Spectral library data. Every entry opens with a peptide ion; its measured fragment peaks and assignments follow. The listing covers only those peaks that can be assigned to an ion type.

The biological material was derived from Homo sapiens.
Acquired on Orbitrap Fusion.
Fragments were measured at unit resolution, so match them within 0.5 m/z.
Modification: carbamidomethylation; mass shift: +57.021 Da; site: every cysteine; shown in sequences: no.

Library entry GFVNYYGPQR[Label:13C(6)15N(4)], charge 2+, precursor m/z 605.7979
> 120.07=57 "imm(F)"
> 136.02=31 "imm(Y)"
> 177.01=59 "a2"
> 185.12=51 "y1"
> 205.08=69 "b2"
> 304.09=14 "b3"
> 392.23=15 "y3-H2O"
> 410.28=16 "y3"
> 449.20=26 "y4-H2O"
> 467.26=100 "y4"
> 468.28=17 "y4 iso1"
> 581.39=16 "b5"
> 630.30=76 "y5"
> 631.37=22 "y5 iso1"
> 793.34=53 "y6"
> 794.40=22 "y6 iso1"
> 890.38=17 "y7-NH3"
> 907.41=79 "y7"
> 908.36=47 "y7 iso1"
> 1006.42=22 "y8"
Conf.: confident

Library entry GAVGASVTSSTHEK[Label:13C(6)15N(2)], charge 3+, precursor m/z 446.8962
> 129.04=22 "b2"
> 137.12=11 "y1-H2O"
> 143.05=9 "b4²⁺ or y2²⁺"
> 155.09=11 "y1"
> 228.07=7 "b3"
> 266.10=6 "y2-H2O"
> 267.08=10 "b4-H2O or y2-NH3"
> 284.11=6 "y2"
> 285.15=6 "b4"
> 322.25=8 "b8²⁺"
> 399.32=6 "y7²⁺"
> 409.24=8 "b10²⁺"
> 421.24=19 "y3"
> 492.44=6 "y9²⁺"
> 522.33=7 "y4"
> 542.13=7 "b7"
> 609.30=14 "y5"
> 625.28=8 "b8-H2O"
> 643.31=100 "b8"
> 644.34=13 "b8 iso1"
> 678.28=5 "y6-H2O"
> 696.31=28 "y6"
> 697.31=8 "y6 iso1"
> 779.36=8 "y7-H2O"
> 797.39=55 "y7"
> 798.38=20 "y7 iso1"
> 896.42=12 "y8"
> 897.43=5 "y8 iso1"
> 983.43=9 "y9"
Conf.: confident

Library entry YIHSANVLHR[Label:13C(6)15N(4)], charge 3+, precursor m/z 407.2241
> 136.06=100 "imm(Y)"
> 161.56=7 "y2²⁺"
> 167.11=11 "y1-H2O"
> 185.11=40 "y1"
> 249.10=13 "a2"
> 251.13=14 "b4²⁺"
> 259.10=6 "b2-H2O"
> 304.16=17 "y2-H2O"
> 322.18=36 "y2"
> 396.21=5 "b3-H2O"
> 414.21=11 "b3"
> 435.29=26 "y3"
> 436.24=6 "y3 iso1"
> 534.34=7 "y4"
> 554.24=7 "b5-H2O"
> 648.41=6 "y5"
> 686.35=6 "b6"
> 719.47=9 "y6"
> 806.42=16 "y7"
> 807.41=6 "y7 iso1"
Conf.: confident

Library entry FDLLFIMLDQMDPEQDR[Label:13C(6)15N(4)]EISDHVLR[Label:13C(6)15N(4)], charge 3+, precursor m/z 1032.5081
> 185.09=5 "y1"
> 199.12=3 "y3²⁺"
> 235.09=2 "a2"
> 263.07=10 "b2"
> 376.12=18 "b3"
> 377.12=5 "b3 iso1"
> 489.26=7 "b4"
> 490.21=2 "b4 iso1"
> 534.38=23 "y4"
> 535.32=5 "y4 iso1"
> 572.91=5 "y9²⁺"
> 608.36=4 "a5"
> 636.34=7 "b5"
> 637.35=2 "b5 iso1"
> 694.50=3 "y11²⁺"
> 749.44=3 "b6"
> 807.52=100 "y13²⁺"
> 880.42=2 "b7"
> 930.61=5 "y15²⁺"
> 994.66=19 "y16²⁺"
> 1052.15=17 "y17²⁺"
> 1108.77=18 "y18²⁺"
> 1144.58=3 "y9"
> 1174.22=39 "y19²⁺"
> 1230.75=29 "y20²⁺"
> 1304.34=25 "y21²⁺"
Conf.: confident

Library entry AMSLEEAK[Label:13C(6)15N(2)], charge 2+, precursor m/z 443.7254
> 104.10=28 "imm(M)"
> 137.12=70 "y1-H2O"
> 155.03=59 "y1"
> 175.06=100 "a2"
> 185.09=30 "b2-H2O"
> 203.09=26 "b2"
> 208.18=11 "y2-H2O"
> 226.15=47 "y2"
> 272.09=20 "b3-H2O"
> 337.22=29 "y3-H2O"
> 355.13=22 "y3"
> 466.17=18 "y4-H2O"
> 484.25=34 "y4"
> 485.24=10 "y4 iso1"
> 597.32=10 "y5"
> 684.32=61 "y6"
> 685.29=23 "y6 iso1"
Conf.: confident

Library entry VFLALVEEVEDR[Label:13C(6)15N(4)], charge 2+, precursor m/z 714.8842
> 185.09=62 "y1"
> 219.11=68 "a2"
> 229.17=6 "b2-H2O"
> 247.12=100 "b2"
> 282.13=5 "y2-H2O"
> 300.11=23 "y2"
> 332.11=23 "a3"
> 360.16=40 "b3"
> 361.11=8 "b3 iso1"
> 403.18=7 "a4"
> 429.17=10 "y3"
> 431.19=21 "b4"
> 432.27=7 "b4 iso1"
> 528.29=18 "y4"
> 544.25=7 "b5"
> 657.29=27 "y5"
> 658.28=6 "y5 iso1"
> 768.30=8 "y6-H2O"
> 786.34=67 "y6"
> 787.36=19 "y6 iso1"
> 884.43=7 "b8-NH3"
> 885.36=89 "y7"
> 886.34=33 "y7 iso1"
> 998.44=78 "y8"
> 999.45=41 "y8 iso1"
> 1069.50=86 "y9"
> 1070.47=41 "y9 iso1"
> 1182.56=56 "y10"
> 1183.51=35 "y10 iso1"
> 1329.64=7 "y11"
Conf.: confident